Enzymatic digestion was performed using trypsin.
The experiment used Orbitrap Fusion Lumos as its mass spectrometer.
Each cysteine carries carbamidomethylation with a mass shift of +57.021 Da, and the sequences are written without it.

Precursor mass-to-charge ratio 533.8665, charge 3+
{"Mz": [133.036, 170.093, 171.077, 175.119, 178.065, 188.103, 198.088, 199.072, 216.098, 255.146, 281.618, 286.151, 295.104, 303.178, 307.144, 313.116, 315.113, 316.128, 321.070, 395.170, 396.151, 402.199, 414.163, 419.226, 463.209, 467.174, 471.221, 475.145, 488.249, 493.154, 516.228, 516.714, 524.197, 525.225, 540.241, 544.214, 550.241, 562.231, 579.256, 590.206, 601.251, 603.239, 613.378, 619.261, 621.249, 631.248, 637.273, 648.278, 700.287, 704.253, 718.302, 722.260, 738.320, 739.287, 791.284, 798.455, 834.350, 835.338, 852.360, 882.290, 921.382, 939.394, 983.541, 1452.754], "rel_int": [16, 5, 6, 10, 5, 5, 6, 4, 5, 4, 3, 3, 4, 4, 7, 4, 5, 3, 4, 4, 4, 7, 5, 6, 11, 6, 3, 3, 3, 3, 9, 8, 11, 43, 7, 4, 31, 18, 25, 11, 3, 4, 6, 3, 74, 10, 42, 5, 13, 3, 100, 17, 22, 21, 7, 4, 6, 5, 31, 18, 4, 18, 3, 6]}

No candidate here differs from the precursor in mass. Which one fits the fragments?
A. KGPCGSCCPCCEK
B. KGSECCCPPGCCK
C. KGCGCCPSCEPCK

B

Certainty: 99%
Fragment ions: 255.146 b3-H2O, 281.618 b5^2, 307.144 y2, 315.113 PGC internal, 402.199 b4, 467.174 y3, 475.145 PGCC internal, 524.197 y4, 544.214 b5-H2O, 562.231 b5, 621.249 y5, 704.253 b6-H2O, 718.302 y6, 722.260 b6, 882.290 b7